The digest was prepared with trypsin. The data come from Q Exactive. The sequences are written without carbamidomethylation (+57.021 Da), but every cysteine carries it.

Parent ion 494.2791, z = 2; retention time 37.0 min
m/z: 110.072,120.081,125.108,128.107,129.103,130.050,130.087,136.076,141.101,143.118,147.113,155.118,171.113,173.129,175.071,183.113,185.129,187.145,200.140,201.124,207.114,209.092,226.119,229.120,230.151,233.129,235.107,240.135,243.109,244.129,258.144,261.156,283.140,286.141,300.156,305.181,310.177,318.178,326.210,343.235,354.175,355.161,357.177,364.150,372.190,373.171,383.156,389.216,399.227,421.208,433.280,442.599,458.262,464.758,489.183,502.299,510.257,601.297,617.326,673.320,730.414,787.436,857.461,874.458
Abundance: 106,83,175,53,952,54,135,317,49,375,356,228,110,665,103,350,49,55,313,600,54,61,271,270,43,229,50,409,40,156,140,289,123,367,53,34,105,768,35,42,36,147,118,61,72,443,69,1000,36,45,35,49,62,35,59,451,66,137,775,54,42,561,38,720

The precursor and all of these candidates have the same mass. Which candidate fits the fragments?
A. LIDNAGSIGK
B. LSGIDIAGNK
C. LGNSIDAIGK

Pick B, LSGIDIAGNK. b and y ion matches: 2 for A, 11 for B and 4 for C.

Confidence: 99%
Fragment annotation:
ion	m/z
y1-H2O	129.103
y1-NH3	130.087
GI-CO internal	143.118
y1	147.113
GI internal	171.113
a2	173.129
b2-H2O	183.113
IA internal	185.129
b2	201.124
ID internal	229.120
a3	230.151
b3-H2O	240.135
AGN internal	243.109
y2-NH3	244.129
b3	258.144
y2	261.156
GID internal	286.141
DIA internal	300.156
y3	318.178
DIAG internal	357.177
y4-NH3	372.190
SGID internal	373.171
y4	389.216
GIDI internal	399.227
y5	502.299
y6	617.326
y7	730.414
y8	787.436
y9	874.458